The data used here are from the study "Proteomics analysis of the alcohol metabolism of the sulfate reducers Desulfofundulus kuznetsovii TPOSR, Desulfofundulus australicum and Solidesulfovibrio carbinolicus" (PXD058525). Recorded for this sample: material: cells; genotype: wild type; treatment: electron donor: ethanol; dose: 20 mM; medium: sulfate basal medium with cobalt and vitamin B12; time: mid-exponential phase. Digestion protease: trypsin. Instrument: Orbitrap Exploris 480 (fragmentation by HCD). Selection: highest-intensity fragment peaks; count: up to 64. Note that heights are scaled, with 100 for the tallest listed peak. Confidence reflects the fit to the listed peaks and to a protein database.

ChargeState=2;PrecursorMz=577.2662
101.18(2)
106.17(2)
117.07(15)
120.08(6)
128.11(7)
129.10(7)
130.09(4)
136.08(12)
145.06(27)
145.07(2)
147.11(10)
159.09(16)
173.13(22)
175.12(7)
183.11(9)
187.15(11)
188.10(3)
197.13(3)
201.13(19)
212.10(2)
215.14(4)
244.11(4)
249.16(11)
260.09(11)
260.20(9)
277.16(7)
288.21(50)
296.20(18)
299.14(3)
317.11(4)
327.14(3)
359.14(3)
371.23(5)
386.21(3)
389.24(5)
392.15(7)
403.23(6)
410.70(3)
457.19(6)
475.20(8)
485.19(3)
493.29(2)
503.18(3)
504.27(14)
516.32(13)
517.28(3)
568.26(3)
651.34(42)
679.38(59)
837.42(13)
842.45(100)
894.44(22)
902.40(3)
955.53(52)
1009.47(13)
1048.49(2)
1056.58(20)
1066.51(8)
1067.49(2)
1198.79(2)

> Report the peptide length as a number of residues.
Peptide length = 10 residues.

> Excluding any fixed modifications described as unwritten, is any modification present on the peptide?
Yes, list deamidation on N3.

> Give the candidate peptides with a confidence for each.
SGN[Deamidated]GWFDELK, probability 99%

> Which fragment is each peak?
y(5) = 651.34, b(2) = 145.06, y(7) = 894.44, Imm-W = 159.09, a(2) = 117.07, y(4) = 504.27, y(6) = 837.42, y(8) = 1009.47, b(3) = 260.09, y(1) = 147.11, y(2) = 260.20, y(1)-H2O = 129.10, int FDE = 392.15, Imm-F = 120.08, y(3)-H2O = 371.23, y(3) = 389.24, b(4) = 317.11, y(1)-NH3 = 130.09, b(5)-H2O = 485.19, int N[Deamidated]GW = 359.14, parent-H2O 2+ = 568.26, y(6)-NH3 2+ = 410.70, y(9)-H2O = 1048.49

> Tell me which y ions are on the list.
y1, y2, y3, y4, y5, y6, y7 and y8.

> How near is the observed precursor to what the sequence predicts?
The theoretical value, m/z 577.2617, yields a relative error of +7.9 ppm.

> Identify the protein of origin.
Heat resistance protein YfdX1 (C3Y92_06055, A0A4P6HIE6, Solidesulfovibrio carbinolicus), residues 288 to 297.

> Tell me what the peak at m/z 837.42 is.
You are looking at y(6) at m/z 837.42, which corresponds to the last 6 residues (WFDELK), charge 1+.